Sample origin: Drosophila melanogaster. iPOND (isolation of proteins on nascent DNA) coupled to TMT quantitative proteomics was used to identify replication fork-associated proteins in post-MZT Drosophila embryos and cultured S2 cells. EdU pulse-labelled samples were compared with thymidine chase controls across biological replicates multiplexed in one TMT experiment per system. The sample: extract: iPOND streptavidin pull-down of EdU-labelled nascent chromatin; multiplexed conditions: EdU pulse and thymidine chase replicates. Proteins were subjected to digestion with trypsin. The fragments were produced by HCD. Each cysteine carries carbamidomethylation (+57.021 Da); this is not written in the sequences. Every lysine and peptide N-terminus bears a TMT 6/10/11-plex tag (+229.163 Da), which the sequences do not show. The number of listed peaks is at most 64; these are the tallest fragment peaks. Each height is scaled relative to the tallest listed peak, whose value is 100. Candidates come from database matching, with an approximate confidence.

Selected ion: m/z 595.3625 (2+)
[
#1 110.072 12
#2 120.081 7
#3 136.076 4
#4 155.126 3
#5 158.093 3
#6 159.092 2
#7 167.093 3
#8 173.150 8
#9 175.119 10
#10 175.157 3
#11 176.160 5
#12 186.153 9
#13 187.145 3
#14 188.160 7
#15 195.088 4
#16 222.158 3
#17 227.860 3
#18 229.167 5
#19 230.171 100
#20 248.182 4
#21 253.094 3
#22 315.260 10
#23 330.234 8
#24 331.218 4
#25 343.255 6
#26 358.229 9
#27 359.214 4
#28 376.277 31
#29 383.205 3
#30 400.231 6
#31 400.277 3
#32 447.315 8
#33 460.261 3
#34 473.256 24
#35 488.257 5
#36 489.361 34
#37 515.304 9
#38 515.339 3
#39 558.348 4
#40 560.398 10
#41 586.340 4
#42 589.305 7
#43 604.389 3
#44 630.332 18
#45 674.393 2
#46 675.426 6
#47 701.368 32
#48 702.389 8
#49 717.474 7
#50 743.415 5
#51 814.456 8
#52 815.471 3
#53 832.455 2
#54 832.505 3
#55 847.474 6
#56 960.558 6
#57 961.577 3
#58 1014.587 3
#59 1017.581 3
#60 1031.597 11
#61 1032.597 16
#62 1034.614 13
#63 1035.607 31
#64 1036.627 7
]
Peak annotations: 376.277 [y1], 447.315 [y2], 560.398 [y3], 675.426 [y4], 847.474 [y6], 343.255 [b1], 400.277 [b2], 515.304 [b3], 630.332 [b4], 743.415 [b5], 814.456 [b6], 315.260 [a1], 230.171 [whole tag]
Assignment: IGDDIAK (near certain, 99%)
Molecular formula: C47[13C]8H94N10[15N]2O16; Calculated mass: 1188.7120 Da; Share of listed intensity explained: 37%; Backbone bonds with an ion: 6 of 6; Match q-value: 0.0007; Protein's organism: Drosophila melanogaster; Neutral mass: 1188.710 Da; Order not shown by the fragments: none